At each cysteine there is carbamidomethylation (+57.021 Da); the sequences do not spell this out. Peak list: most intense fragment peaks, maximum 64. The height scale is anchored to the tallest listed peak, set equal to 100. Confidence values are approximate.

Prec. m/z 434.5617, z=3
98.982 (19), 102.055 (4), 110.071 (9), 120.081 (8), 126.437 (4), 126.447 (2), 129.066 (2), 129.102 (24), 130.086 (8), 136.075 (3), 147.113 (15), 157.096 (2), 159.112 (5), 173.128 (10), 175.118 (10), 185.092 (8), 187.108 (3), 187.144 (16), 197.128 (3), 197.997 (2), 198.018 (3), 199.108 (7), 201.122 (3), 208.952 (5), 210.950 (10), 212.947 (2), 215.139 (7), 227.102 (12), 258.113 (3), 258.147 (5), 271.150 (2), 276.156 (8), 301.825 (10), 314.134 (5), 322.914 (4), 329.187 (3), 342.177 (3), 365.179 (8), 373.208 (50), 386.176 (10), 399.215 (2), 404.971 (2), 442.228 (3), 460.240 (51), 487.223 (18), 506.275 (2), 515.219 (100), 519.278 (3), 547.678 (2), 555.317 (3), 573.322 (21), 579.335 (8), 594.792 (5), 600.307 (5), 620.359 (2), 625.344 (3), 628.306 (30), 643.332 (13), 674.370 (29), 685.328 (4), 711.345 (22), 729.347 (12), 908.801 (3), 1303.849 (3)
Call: NRDEITISPEK - 0.99
Modifications: none
Molecular formula: C54H92N16O21
Theoretical neutral mass: 1300.6623 Da
Intensity explained: 76%
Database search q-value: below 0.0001
Species: Sordaria macrospora
Observed mass: 1300.663 Da
Stretches of unproven order: N1-R2
Fragment assignments: 147.113 = y1; 276.156 = y2; 373.208 = y3; 187.108 = y3^2+; 460.240 = y4; 573.322 = y5; 674.370 = y6; 271.150 = b2; 386.176 = b3; 515.219 = b4; 258.113 = b4^2+; 628.306 = b5; 729.347 = b6; 365.179 = b6^2+; 129.102 = y1-H2O; 130.086 = y1-NH3; 258.147 = y2-H2O; 442.228 = y4-H2O; 555.317 = y5-H2O; 711.345 = b6-H2O; 487.223 = a4; 600.307 = a5; 157.096 = internal SP-CO; 173.128 = internal IS-CO; 185.092 = internal SP; 187.144 = internal IT-CO; 197.128 = internal IT-H2O; 199.108 = internal PE-CO; 201.122 = internal IS; 215.139 = internal IT; 227.102 = internal PE; 314.134 = internal SPE; 102.055 = E immonium

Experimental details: Taxonomy: Sordaria macrospora. Conditions of this sample: strain: R19027 (wild type); genotype: wild type; genome: PRJNA391581; material: mycelium; time: 7 days; medium: BMM liquid medium; method: trypsin digestion, pH 8. The digesting enzyme was trypsin.